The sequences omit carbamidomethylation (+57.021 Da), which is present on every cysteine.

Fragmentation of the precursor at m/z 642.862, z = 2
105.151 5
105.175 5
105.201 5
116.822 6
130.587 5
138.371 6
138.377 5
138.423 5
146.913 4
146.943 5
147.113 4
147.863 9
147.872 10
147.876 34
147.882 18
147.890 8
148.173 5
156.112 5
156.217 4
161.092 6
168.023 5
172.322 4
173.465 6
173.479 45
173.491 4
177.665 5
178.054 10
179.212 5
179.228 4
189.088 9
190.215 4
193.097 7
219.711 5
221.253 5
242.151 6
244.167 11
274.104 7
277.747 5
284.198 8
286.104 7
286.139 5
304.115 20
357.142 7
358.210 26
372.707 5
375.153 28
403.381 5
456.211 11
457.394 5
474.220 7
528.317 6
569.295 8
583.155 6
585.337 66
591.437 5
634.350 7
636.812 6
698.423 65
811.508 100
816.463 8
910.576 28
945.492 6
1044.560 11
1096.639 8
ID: TSDAVLLGAVGGPK (prob. 0.99)
Share of listed intensity explained: 59% | Bonds covered: 10 of 13 | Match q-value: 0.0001 | From protein: 3-isopropylmalate dehydrogenase (leuB, Q726X1) | Precursor neutral mass: 1283.709 Da
Interpreted peaks: [(147.113, "y1"), (244.167, "y2"), (358.210, "y4"), (528.317, "y6"), (585.337, "y7"), (698.423, "y8"), (811.508, "y9"), (910.576, "y10"), (1096.639, "y12"), (189.088, "b2"), (304.115, "b3"), (375.153, "b4"), (474.220, "b5"), (286.104, "b3-H2O"), (357.142, "b4-H2O"), (456.211, "b5-H2O"), (569.295, "b6-H2O"), (161.092, "a2"), (634.350, "parent-NH3²⁺"), (242.151, "internal LGA"), (274.104, "internal SDA"), (284.198, "internal AVL"), (286.139, "internal DAV")]

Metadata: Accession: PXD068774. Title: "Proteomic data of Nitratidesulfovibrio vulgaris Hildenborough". Material from Nitratidesulfovibrio vulgaris str. Hildenborough was analysed. The study examines how the sulfonamide antibiotic sulfamethoxazole (SMX) affects the physiology and proteome of the sulfate-reducing bacterium Nitratidesulfovibrio vulgaris Hildenborough, which transforms SMX anaerobically. Triplicate cultures grown on hydrogen plus acetate with sulfate, with or without 100 µM SMX, and SMX cultures grown with lactate and sulfate were harvested in stationary phase for label-free shotgun proteomics. Cell pellets freeze-thaw lysed, deoxycholate, DTT/IAA, in-solution trypsin digestion, BSA spike, C18 ziptip desalting; nanoLC C18 120-min gradient, Orbitrap Fusion positive mode, CID MS2 in ion trap, label-free. The sample: strain: Hildenborough DSM 644; material: whole cell pellet; treatment: no sulfamethoxazole; dose: 0 µM; medium: hydrogen, acetate, sulfate; time: day 31, late stationary phase; extract: tryptic digest of crude extract. The protease here was trypsin. Mass spectrometer Orbitrap Fusion, fragmentation HCD.